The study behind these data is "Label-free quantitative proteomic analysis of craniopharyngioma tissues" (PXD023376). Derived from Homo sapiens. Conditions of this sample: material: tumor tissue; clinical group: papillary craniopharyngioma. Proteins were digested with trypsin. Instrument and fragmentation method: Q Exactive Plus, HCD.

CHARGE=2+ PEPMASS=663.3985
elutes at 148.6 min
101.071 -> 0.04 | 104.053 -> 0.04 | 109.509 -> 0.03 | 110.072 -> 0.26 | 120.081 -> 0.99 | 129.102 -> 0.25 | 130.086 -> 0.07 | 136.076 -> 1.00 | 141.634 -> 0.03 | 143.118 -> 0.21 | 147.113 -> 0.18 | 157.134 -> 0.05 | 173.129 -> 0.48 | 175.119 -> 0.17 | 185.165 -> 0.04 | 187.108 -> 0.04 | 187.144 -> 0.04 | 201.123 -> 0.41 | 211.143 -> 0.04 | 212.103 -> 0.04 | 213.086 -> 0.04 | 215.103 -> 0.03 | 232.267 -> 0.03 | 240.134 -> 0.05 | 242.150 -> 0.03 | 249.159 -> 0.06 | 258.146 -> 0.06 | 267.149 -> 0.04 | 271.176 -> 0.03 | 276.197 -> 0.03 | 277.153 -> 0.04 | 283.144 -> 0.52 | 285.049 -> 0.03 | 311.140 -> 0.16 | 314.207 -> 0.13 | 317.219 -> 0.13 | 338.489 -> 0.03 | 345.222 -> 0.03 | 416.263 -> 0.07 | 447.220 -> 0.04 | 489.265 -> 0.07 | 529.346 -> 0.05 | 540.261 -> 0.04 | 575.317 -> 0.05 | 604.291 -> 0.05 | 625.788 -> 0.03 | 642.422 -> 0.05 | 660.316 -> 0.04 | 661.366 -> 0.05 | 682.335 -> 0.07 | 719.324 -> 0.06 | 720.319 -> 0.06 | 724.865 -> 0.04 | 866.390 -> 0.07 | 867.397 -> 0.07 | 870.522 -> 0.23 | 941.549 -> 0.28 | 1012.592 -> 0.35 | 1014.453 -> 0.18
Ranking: {"SLLAANNLLAGLR": "99%"}
Theoretical neutral mass: 1324.7827 Da
Error: -0.2 ppm
Explained intensity: 30%
Bond coverage: 9 of 12
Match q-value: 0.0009
Protein: Glyoxylate reductase/hydroxypyruvate reductase (GRHPR, Q9UBQ7)
Position in protein: 306-318
Organism: Homo sapiens
Neutral mass: 1324.782 Da
Peak labels: a2 173.129, y1 175.119, b2 201.123, internal LAG 242.150, y2-NH3 271.176, b3 314.207, y3 345.222, y4 416.263, y5 529.346, y6 642.422, y8 870.522, y9 941.549, y10 1012.592